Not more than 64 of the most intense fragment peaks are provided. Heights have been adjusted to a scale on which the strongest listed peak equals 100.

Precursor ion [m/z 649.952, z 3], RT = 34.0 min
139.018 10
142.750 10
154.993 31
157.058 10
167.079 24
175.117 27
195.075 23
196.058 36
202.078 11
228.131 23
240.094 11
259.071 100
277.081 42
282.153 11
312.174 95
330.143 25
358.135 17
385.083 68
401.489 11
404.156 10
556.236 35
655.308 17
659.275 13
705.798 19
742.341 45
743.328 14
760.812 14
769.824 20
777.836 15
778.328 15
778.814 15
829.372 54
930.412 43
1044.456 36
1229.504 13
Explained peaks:
| m/z | ion |
|---|---|
| 175.117 | y1 |
| 202.078 | int SN |
| 228.131 | int VQ |
| 259.071 | b2-18 |
| 277.081 | b2 |
| 312.174 | y2 |
| 358.135 | b3-18 |
| 556.236 | y4 |
| 655.308 | y5 |
| 742.341 | y6 |
| 777.836 | y14-18^2+ |
| 778.328 | y14-17^2+ |
| 829.372 | y7 |
| 930.412 | y8 |
| 1044.456 | y9 |
Top hit: EM[+15.9949]VQQSNANTSSVEDHR
Estimated confidence: very strong, 99%
Calculated monoisotopic mass: 1946.8388 Da; Observed mass: 1946.834 Da; Residues the ladder does not order: E1-M2, V3-A8, E14-D15

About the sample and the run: Sample conditions: organism: Nicotiana benthamiana. The digest was prepared with trypsin. Instrument: Orbitrap Exploris 480; fragmentation: HCD.